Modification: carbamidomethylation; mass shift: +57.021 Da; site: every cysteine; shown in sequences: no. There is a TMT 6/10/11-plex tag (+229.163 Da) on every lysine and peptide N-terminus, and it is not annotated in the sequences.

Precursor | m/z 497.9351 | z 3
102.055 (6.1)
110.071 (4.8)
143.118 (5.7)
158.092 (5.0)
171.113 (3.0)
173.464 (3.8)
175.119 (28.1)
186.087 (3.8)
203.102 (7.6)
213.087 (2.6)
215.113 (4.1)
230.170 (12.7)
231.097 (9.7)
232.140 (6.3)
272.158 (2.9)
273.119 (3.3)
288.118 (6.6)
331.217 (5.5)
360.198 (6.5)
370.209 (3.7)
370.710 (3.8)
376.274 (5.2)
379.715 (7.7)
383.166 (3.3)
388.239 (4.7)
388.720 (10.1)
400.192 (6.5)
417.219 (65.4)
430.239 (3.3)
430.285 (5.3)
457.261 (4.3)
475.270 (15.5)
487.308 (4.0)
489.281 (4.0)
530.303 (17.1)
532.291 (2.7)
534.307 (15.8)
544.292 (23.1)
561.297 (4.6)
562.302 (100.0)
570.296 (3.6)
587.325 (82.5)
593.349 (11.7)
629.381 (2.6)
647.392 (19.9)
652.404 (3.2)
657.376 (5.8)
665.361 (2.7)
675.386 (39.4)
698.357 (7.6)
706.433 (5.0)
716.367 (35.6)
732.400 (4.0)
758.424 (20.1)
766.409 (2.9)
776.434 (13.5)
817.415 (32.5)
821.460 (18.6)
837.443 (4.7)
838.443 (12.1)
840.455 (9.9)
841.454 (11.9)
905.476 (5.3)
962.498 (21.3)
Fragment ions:
175.119,y1
232.140,y2
360.198,y3
417.219,y4
530.303,y5
587.325,y6
716.367,y7
817.415,y8
331.217,b1
388.239,b2
475.270,b3
562.302,b4
675.386,b5
776.434,b6
905.476,b7
962.498,b8
158.092,y1-NH3
215.113,y2-NH3
400.192,y4-NH3
570.296,y6-NH3
698.357,y7-H2O
457.261,b3-H2O
544.292,b4-H2O
657.376,b5-H2O
758.424,b6-H2O
534.307,a4
647.392,a5
143.118,int(GI-CO)
171.113,int(GI)
186.087,int(GQ)
203.102,int(TE-CO)
213.087,int(TE-H2O)
231.097,int(TE)
288.118,int(TEG)
102.055,imm. E
230.170,intact tag
Interpretation: TGSSITEGIGQGR
Assignment confidence: near certain
Modified residues: only the fixed ones
Calculated monoisotopic mass: 1490.7892 Da
Mass error: -3.8 ppm
Backbone bonds with an ion: 12 of 12
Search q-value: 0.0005
Organism: Chaetomium thermophilum
Observed mass: 1490.783 Da
Order taken from the database: none

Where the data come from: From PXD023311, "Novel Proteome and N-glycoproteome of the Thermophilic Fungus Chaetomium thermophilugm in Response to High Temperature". Species sampled: Thermochaetoides thermophila. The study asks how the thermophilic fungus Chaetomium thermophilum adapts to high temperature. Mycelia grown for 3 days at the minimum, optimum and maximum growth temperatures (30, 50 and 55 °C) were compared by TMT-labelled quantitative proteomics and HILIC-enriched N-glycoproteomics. Recorded for this sample: strain: CGMCC 3.17990; material: mycelium; medium: CCM medium; time: 3 days growth; temperature: 30, 50 and 55 °C mixed in one TMT set; fraction: 2. The digestion used trypsin. Instrument used: Q Exactive Plus. Fragmentation used: HCD.